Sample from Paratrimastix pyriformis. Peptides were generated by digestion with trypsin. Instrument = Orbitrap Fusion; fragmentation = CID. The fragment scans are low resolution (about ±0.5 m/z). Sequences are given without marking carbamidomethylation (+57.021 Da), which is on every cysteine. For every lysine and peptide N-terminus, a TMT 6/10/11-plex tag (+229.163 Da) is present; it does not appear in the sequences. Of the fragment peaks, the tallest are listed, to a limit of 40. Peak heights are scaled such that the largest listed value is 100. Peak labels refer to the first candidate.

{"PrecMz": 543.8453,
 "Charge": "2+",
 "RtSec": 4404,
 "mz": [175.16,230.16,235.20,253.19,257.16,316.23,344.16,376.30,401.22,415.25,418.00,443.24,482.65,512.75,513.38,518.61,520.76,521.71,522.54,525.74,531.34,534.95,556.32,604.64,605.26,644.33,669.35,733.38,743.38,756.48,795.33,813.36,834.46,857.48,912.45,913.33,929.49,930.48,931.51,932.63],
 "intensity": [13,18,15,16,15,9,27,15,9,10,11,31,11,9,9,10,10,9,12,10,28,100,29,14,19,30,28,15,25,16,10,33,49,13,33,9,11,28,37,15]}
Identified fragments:
- 175.16: y1 +R
- 531.34: y5
- 644.33: y6 +I
- 743.38: y7 +V
- 344.16: b1 +N
- 443.24: b2 +V
- 556.32: b3 +I
- 669.35: b4 +L
- 756.48: b5 +S
- 813.36: b6 +G
- 912.45: b7 +V
- 316.23: a1
- 415.25: a2
- 257.16: y2-NH3 or y5-H2O²⁺
- 534.95: precursor-H2O²⁺
- 913.33: b7 13C
Likeliest peptide: NVILSGVR
How sure: firm
Modifications: only the fixed ones
Calculated monoisotopic mass: 1085.6760 Da
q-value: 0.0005
From protein: Ubiquitin-activating enzyme E1 1 (PAPYR_7259, A0ABQ8UDI7)
Location: 56-63
Protein's organism: Paratrimastix pyriformis